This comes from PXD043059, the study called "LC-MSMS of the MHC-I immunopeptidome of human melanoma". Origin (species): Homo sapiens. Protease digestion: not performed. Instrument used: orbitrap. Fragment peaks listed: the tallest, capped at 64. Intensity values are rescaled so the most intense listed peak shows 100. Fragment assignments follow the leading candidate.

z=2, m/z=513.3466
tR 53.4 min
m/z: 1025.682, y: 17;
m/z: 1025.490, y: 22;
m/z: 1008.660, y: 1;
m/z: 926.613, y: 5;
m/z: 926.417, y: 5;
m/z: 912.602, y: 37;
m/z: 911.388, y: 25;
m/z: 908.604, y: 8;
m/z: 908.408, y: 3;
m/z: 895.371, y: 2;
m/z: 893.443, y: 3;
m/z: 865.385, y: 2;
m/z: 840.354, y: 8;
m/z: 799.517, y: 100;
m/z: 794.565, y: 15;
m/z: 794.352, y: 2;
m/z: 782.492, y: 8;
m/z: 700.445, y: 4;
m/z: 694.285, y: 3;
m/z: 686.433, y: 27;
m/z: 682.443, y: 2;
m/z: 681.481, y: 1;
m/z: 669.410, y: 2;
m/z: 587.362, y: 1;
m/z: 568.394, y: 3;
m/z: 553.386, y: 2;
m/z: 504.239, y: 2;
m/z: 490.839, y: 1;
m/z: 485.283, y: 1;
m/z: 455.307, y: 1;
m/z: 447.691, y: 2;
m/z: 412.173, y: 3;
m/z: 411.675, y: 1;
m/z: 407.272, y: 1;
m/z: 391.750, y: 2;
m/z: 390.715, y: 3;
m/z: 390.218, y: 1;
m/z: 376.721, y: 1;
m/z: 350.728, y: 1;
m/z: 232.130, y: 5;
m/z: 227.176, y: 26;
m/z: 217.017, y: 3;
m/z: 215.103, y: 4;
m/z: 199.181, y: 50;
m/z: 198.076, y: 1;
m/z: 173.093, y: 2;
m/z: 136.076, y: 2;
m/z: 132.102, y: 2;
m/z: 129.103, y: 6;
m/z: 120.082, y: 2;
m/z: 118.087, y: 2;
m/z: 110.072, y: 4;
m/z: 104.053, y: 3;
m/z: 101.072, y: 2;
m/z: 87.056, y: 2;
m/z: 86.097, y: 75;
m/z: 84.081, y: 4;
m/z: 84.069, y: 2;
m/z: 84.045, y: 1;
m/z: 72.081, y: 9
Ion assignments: 72.081 immonium V; 84.081 immonium K-NH3; 86.097 immonium L/I; 87.056 immonium N; 118.087 y1; 199.181 a2; 215.103 y2-NH3; 227.176 b2; 232.130 y2; 391.750 y7-NH3++; 455.307 internal-GRIK; 553.386 b5; 669.410 y6-NH3; 686.433 y6; 782.492 y7-NH3; 794.565 b7; 799.517 y7; 908.604 b8; 912.602 y8; 1025.682 p
Leading candidate: ILIGRIKNV (confidence 99%)
Modified residues: none
Elemental formula: C47H88N14O11
Mass error: +2.9 ppm
Bond coverage: 6 of 8
From protein: Zinc finger CCCH domain-containing protein 7A (ZC3H7A, Q8IWR0)
Residues: 474-482
Taxon: Homo sapiens
Neutral mass: 1024.679 Da
Order taken from the database: G4-R5, I6-K7